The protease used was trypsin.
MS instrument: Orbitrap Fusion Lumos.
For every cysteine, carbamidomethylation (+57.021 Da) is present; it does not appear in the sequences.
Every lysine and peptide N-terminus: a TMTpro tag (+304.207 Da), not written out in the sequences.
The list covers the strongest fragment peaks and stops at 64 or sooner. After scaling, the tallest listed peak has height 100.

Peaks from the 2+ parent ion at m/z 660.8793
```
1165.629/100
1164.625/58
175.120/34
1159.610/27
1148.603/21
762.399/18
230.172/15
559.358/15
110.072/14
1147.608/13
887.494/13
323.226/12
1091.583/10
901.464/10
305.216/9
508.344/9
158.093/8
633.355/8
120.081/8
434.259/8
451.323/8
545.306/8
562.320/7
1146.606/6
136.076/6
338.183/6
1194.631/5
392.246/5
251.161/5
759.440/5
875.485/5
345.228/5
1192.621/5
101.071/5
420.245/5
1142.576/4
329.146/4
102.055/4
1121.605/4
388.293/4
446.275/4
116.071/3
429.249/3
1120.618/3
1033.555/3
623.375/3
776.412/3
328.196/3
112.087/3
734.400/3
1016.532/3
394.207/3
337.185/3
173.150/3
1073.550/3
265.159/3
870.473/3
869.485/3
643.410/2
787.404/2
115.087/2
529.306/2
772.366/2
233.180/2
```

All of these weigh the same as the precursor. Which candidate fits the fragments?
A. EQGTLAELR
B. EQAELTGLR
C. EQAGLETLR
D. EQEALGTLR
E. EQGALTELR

It's B: EQAELTGLR.

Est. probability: 0.99
Identified fragments: y1 (175.120); b4 (762.399); y5 (559.358); y8 (887.494); tag ion (305.216); y1-NH3 (158.093); b3 (633.355); b1 (434.259); b2 (562.320); y7 (759.440); b5 (875.485); y3 (345.228); imm. Q (101.071); int QAE (329.146); imm. E (102.055); y4 (446.275); y4-NH3 (429.249); b7 (1033.555); y3-NH3 (328.196); imm. R-NH3 (112.087); a4 (734.400); b7-NH3 (1016.532); y8-NH3 (870.473); y8-H2O (869.485)